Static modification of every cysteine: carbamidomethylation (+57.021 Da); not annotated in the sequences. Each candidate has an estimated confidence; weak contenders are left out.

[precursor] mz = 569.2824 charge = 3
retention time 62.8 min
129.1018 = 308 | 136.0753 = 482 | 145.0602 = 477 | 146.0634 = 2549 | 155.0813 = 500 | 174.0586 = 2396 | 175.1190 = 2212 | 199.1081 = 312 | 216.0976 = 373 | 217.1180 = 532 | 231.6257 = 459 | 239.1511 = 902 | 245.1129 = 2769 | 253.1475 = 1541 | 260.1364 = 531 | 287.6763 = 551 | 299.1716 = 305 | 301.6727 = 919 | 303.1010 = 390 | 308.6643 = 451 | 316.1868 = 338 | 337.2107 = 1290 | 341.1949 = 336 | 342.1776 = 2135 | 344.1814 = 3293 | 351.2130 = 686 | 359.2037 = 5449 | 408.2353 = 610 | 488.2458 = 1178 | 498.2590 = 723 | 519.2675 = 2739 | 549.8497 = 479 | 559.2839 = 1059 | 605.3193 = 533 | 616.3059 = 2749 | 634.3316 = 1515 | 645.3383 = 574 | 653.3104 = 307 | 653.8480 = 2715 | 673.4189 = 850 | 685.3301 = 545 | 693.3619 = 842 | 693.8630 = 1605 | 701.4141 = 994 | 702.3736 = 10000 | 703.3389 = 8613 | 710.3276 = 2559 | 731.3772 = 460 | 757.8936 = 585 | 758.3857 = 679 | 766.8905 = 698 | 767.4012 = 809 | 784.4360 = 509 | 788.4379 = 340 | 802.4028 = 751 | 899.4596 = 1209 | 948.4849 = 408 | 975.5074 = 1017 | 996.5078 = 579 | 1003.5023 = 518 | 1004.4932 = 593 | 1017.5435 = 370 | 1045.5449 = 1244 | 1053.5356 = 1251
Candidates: {"(ac)-MEPPRGPPVSGAEPSR": "high, 99%"}
PTMs: acetylation on the N-terminus; Formula: C72H116N22O24S; Precursor error: +0.0 ppm; Cleavages seen: 14 of 15; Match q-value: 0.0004; Protein: Serine/threonine-protein kinase A-Raf (Araf, P04627); Residues: 1-16; Taxon: Mus musculus; Observed mass: 1704.825 Da
Labelled peaks: 702.37 is y14++, 703.34 is y7, 359.20 is y3, 616.31 is y6, 653.85 is y13++, 710.33 is b6, 146.06 is a1, 174.06 is b1, 175.12 is y1, 342.18 is y3-NH3, 693.86 is y14-NH3++, 1053.54 is y11, 899.46 is y9, 488.25 is y4, 559.28 is y5, 975.51 is a9, 693.36 is y14-H2O++, 802.40 is y8, 766.89 is y15++, 351.21 is internal PPR, 758.39 is y15-NH3++, 408.24 is internal PPRG, 757.89 is y15-H2O++, 996.51 is y10, 645.34 is y13-NH3++, 685.33 is y7-H2O, 605.32 is y12++, 1003.50 is b9, 155.08 is internal GP, 145.06 is internal SG, 303.10 is b2, 216.10 is internal SGA, 341.19 is y3-H2O, 653.31 is b5

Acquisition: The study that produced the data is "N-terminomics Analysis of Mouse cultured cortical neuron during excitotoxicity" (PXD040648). The sample under study is from Mus musculus. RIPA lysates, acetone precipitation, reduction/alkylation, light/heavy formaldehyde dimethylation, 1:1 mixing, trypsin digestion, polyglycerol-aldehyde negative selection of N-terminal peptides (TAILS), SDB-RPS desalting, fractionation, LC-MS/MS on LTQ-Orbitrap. The sample: strain: C57BL/6; material: primary cortical neurons (embryonic, 7 days in vitro); medium: neurobasal medium with B27; extract: N-terminal peptide enrichment (TAILS); fraction: fraction 1. Proteolysis was carried out with trypsin. These are HCD spectra acquired on LTQ Orbitrap.